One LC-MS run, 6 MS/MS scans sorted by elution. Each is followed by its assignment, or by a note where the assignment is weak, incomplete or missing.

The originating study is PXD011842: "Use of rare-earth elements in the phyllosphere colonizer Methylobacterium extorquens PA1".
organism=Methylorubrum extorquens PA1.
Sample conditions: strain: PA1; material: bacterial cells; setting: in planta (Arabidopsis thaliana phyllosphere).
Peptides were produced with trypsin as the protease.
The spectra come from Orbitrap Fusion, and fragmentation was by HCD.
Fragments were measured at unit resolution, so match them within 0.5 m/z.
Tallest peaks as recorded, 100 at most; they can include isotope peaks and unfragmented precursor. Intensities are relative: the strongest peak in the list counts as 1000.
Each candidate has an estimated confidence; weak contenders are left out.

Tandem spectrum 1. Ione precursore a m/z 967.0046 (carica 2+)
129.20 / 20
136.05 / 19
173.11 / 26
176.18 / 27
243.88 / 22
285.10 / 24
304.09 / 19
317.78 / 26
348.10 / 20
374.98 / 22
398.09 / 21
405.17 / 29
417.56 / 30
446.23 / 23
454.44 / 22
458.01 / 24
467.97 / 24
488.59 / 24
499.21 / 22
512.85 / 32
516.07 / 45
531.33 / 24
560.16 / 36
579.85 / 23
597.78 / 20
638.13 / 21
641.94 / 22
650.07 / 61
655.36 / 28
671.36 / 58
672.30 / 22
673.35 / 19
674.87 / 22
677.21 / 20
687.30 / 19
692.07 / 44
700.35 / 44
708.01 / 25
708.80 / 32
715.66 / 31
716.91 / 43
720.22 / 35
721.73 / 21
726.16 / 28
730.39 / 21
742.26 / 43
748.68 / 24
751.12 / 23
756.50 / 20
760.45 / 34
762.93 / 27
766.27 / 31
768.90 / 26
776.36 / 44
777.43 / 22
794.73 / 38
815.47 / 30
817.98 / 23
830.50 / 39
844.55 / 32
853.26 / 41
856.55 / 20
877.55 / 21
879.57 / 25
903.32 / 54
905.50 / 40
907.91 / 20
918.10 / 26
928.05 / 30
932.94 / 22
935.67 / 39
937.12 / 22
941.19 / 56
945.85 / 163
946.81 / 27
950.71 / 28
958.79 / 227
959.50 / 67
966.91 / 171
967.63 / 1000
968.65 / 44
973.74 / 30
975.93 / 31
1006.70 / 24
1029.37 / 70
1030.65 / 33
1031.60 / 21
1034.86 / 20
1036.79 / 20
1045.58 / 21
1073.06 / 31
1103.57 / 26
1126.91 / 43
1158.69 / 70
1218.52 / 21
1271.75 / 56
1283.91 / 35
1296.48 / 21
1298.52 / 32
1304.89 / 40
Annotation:
- 830.50: y8
- 1029.37: y11 +GAA
- 776.36: b7
- 1103.57: b11
- 958.79: parent-NH3^2
- 777.43: b7 M+1
Candidates, best first:
* (carb)-SSTTDKIKGAANEVAGNVK (0.25)

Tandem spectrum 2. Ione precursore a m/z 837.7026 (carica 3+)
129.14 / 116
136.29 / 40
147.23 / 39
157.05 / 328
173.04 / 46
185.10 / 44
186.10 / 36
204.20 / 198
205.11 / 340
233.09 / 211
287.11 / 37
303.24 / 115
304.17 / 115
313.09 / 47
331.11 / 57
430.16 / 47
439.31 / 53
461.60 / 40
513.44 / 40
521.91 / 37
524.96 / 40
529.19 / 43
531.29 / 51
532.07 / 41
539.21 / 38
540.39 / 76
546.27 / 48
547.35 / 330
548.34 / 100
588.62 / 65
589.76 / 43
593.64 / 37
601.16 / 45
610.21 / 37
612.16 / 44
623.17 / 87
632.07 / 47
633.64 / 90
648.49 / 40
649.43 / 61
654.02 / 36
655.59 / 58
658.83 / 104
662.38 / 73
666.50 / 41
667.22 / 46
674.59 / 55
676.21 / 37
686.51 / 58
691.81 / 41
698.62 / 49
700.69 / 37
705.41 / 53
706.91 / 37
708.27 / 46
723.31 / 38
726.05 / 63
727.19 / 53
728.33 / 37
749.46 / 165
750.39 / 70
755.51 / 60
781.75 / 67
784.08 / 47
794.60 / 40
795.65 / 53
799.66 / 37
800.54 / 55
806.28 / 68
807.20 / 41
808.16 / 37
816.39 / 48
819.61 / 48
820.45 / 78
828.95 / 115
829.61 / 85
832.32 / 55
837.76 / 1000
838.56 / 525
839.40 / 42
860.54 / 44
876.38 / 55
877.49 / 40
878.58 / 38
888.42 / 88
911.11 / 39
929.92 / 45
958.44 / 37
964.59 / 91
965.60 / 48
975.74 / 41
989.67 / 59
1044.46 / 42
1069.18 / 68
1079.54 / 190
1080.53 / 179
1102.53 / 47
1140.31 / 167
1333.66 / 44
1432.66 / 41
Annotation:
- 147.23: y1 +K
- 204.20: y2 +G
- 303.24: y3 +V
- 547.35: y5 +PF
- 662.38: y6 +D
- 749.46: y7 +S
- 877.49: y8 +Q
- 439.31: y8^2
- 964.59: y9 +S
- 1079.54: y10 +N(deam)
- 540.39: y10^2
- 1069.18: y20^2
- 1140.31: y22^2 +AA
- 233.09: b2 +TM
- 304.17: b3 +A
- 958.44: b9
- 667.22: b13^2
- 1432.66: b14 +V
- 129.14: y1-H2O
- 205.11: a2
- 548.34: y5 M+1
- 750.39: y7 M+1
- 965.60: y9 M+1
Candidates, best first:
* TMAAGEHPYGC(cam)TGVN(deam)SQSDPFVGK (0.85)
* TMAAGEHPYGC(cam)TGVNSQ(deam)SDPFVGK (0.10)
Molecular formula: C106H159N29O38S2
Precursor error: +0.7 ppm
Cleavages seen: 14 of 23

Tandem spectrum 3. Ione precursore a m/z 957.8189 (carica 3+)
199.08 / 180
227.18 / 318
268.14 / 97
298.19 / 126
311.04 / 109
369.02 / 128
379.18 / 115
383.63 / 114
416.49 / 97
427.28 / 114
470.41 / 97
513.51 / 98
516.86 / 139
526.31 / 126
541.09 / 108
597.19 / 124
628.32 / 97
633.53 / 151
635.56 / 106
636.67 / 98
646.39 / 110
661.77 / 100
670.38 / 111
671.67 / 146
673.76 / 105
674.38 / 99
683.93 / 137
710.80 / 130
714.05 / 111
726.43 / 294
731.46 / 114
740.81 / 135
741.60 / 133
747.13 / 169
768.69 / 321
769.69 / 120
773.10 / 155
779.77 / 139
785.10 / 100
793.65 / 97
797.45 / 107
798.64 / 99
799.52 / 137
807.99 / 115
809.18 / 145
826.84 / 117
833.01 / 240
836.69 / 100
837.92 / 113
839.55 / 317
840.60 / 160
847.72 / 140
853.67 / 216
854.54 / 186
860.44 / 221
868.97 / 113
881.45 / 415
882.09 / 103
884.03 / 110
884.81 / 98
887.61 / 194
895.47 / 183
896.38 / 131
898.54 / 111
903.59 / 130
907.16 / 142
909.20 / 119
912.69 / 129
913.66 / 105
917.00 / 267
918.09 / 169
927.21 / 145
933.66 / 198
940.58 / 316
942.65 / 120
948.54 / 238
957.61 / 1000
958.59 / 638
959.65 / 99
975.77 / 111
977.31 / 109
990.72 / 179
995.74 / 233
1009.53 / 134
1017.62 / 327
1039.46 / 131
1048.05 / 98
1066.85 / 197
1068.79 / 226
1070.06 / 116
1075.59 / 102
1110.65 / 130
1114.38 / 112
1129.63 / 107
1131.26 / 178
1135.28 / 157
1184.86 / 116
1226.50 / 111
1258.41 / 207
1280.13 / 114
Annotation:
- 674.38: y5
- 1068.79: y9
- 670.38: y12^2 +AAE
- 768.69: y14^2 +PV
- 833.01: y15^2 +E
- 881.45: y16^2 +P
- 917.00: y17^2 +A
- 1066.85: y20^2 +VEA
- 1131.26: y21^2 +E
- 1280.13: y24^2 +PEA
- 853.67: y24^3
- 839.55: b8
- 1039.46: b10 +EA
- 1110.65: b11 +A
- 837.92: b17^2
- 1135.28: b23^2
- 840.60: b8 M+1
Candidates, best first:
* IAEPEAEVEAAPEPVAAEPEPAAEK(carb)KR (0.20)
* IAEPEAEVEAAPEPVAAEPEPAAEKK(carb)R (0.15)

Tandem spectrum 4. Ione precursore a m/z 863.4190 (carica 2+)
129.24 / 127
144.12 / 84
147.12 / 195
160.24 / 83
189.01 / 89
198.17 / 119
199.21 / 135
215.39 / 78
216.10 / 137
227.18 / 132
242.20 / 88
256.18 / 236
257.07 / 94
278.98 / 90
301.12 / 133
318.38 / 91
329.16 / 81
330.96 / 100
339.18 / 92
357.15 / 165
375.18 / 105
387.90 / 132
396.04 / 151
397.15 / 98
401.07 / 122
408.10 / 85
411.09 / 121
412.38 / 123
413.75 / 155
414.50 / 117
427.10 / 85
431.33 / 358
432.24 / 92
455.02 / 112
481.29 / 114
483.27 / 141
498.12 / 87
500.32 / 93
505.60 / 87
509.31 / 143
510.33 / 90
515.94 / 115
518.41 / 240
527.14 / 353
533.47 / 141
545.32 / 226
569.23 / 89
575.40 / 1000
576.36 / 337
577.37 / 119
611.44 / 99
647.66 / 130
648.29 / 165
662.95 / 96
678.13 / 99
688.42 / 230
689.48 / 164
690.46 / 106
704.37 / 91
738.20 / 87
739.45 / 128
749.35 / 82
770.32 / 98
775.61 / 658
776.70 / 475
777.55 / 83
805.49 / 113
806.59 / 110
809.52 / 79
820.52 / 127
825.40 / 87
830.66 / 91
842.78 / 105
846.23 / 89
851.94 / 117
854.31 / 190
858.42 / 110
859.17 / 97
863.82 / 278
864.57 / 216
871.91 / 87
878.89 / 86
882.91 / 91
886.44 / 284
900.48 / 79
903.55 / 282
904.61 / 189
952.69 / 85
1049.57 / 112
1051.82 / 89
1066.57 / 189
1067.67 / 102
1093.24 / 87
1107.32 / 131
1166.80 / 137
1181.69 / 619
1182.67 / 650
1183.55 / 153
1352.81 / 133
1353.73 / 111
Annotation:
- 147.12: y1 +K
- 431.33: y5
- 518.41: y6 +S
- 575.40: y7 +G
- 688.42: y8 +I
- 775.61: y9 +S
- 903.55: y10 +Q
- 1066.57: y11 +Y
- 1181.69: y12 +N(deam)
- 375.18: b4
- 432.24: b5 +G
- 545.32: b6 +L
- 242.20: y2-H2O
- 500.32: y6-H2O
- 1049.57: y11-NH3
- 199.21: b2-H2O
- 256.18: b3-H2O
- 357.15: b4-H2O
- 805.49: b8-H2O
- 576.36: y7 M+1
- 904.61: y10 M+1
- 1067.67: y11 M+1
Candidates, best first:
* DTGTGLN(deam)YQSIGSGGGIK (0.95)
Molecular formula: C72H116N20O29
Precursor error: +1.0 ppm
Cleavages seen: 11 of 17

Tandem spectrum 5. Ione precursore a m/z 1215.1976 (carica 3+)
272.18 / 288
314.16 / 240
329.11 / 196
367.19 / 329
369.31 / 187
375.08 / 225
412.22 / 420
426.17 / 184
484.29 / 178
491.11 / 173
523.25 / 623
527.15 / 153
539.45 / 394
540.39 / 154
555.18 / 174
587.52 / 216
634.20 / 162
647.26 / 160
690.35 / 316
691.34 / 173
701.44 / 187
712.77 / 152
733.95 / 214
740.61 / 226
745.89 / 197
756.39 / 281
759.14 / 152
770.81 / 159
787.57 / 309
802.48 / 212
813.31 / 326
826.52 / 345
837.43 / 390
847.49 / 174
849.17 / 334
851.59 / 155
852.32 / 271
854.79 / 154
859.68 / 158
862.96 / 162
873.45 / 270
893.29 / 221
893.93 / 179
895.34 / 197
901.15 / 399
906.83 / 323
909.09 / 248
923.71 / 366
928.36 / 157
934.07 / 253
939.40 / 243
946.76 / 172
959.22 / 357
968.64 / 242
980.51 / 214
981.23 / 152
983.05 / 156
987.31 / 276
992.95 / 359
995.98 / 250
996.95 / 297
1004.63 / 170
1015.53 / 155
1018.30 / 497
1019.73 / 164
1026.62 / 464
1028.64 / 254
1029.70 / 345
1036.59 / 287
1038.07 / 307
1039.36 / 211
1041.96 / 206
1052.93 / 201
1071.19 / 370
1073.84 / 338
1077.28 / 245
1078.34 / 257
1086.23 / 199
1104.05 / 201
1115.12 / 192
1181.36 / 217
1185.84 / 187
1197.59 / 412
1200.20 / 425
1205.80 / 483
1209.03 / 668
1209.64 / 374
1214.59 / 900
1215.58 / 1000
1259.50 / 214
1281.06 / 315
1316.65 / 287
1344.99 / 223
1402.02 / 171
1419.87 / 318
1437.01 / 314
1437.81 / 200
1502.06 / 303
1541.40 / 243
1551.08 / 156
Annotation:
- 426.17: y3 +NHR
- 523.25: y4 +P
- 369.31: y6^2 +VD
- 851.59: y8 +GG
- 980.51: y9 +E
- 1077.28: y10 +P
- 934.07: y17^2
- 1344.99: y25^2
- 1402.02: y26^2 +I
- 1437.01: y27^2 +A
- 1502.06: y28^2 +E
- 272.18: b3 +GLT
- 329.11: b4 +G
- 946.76: b19^2
- 527.15: b6-H2O
Candidates, best first:
* GLTGTDPEAIEGDSTFEGDVEN(deam)ETTPEGGVDPNHR (0.50)

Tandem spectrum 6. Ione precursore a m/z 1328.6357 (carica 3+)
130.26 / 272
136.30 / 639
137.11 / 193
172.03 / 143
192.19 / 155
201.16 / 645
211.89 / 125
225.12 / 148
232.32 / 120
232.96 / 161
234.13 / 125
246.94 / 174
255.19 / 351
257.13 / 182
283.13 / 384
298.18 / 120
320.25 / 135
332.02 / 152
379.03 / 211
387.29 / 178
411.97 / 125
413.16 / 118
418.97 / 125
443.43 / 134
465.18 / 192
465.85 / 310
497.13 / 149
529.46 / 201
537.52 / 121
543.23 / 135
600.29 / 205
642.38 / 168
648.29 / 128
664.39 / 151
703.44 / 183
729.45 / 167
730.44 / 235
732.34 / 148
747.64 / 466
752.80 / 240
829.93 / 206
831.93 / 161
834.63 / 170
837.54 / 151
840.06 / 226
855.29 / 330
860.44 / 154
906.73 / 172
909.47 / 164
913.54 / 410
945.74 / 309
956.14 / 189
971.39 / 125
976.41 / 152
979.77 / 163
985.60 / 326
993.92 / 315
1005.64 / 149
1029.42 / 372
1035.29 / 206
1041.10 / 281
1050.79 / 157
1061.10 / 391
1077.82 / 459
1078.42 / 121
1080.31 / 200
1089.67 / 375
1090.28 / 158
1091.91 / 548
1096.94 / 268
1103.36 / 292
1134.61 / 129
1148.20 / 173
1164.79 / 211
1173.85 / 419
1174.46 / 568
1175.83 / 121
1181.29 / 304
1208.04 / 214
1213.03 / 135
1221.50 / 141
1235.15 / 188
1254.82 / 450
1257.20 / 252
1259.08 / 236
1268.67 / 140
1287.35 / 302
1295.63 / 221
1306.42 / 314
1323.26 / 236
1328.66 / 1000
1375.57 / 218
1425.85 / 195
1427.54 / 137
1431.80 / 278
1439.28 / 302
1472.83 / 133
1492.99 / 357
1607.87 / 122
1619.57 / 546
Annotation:
- 332.02: y3 +QGK
- 860.44: y7
- 1607.87: y15
- 993.92: y19^2
- 1029.42: y20^2 +A
- 1077.82: y21^2 +P
- 1375.57: y26^2
- 1439.28: y28^2 +GA
- 1173.85: y34^3
- 1295.63: y37^3 +TYT
- 201.16: b2 +VT
- 465.18: b4 +YT
- 729.45: b7-H2O
- 747.64: y13^2 or b7
- 136.30: imm(Y)
Candidates, best first:
* VTYTPGQPYVGATLSMYPAPGSHGGMGNFIAWDNLQGK as its M+1 isotope (0.25)
* VTYTPGQPYVGATLSMYPAPGSHGGMGN(deam)FIAWDNLQGK (0.20)